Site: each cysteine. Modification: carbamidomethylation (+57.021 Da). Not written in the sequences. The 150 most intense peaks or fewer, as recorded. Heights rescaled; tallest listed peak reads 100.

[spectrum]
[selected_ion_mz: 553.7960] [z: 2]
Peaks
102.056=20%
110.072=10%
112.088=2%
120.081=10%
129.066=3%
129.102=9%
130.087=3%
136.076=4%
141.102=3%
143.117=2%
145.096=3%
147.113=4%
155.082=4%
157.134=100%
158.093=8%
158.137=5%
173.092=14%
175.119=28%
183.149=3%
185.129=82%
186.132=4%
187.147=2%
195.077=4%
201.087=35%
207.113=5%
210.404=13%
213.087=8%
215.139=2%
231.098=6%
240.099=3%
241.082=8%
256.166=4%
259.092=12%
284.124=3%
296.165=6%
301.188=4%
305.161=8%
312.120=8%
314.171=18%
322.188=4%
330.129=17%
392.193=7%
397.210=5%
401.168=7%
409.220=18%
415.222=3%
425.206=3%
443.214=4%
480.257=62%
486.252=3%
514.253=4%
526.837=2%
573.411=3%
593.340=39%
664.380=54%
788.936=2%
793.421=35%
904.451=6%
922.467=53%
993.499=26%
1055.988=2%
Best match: LAEQ[Deamidated]AIASFR (firm)
Share of listed intensity explained: 87%
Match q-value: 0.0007
From protein: DUF541 domain-containing protein (H16_A2977, Q0K7G8)
Protein positions: 153-162
Taxon: Cupriavidus necator
Precursor neutral mass: 1105.577 Da
Residues whose order the peaks leave open: none
Marked peaks: 102.056 imm. E, 112.088 imm. R-NH3, 120.081 imm. F, 157.134 a(2), 158.093 y(1)-NH3, 158.137 a(2) 13C, 173.092 AE-CO internal, 175.119 y(1), 185.129 b(2), 186.132 b(2) 13C, 201.087 AE internal, 231.098 EQ[Deamidated]-CO internal, 241.082 EQ[Deamidated]-H2O internal, 256.166 AIA internal, 259.092 EQ[Deamidated] internal, 305.161 y(2)-NH3, 312.120 AEQ[Deamidated]-H2O internal, 314.171 b(3), 322.188 y(2), 330.129 AEQ[Deamidated] internal, 392.193 y(3)-NH3, 397.210 y(7)++, 401.168 AEQ[Deamidated]A internal, 409.220 y(3), 415.222 a(4), 425.206 b(4)-H2O, 443.214 b(4), 480.257 y(4), 514.253 b(5), 593.340 y(5), 664.380 y(6), 793.421 y(7), 904.451 y(8)-H2O, 922.467 y(8), 993.499 y(9)

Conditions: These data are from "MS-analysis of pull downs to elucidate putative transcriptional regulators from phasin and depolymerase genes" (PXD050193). The sample was taken from Cupriavidus necator H16. Recorded for this sample: strain: Re2058/pCB113 (derived from H16); material: promoter pull-down eluate from crude protein extract; medium: mineral salts medium with canola oil and urea; treatment: promoter DNA pull-down. The peptides result from digestion with trypsin. Recorded on Q Exactive HF. Multiply charged fragments may be listed at their singly charged m/z, since the data were charge-deconvoluted.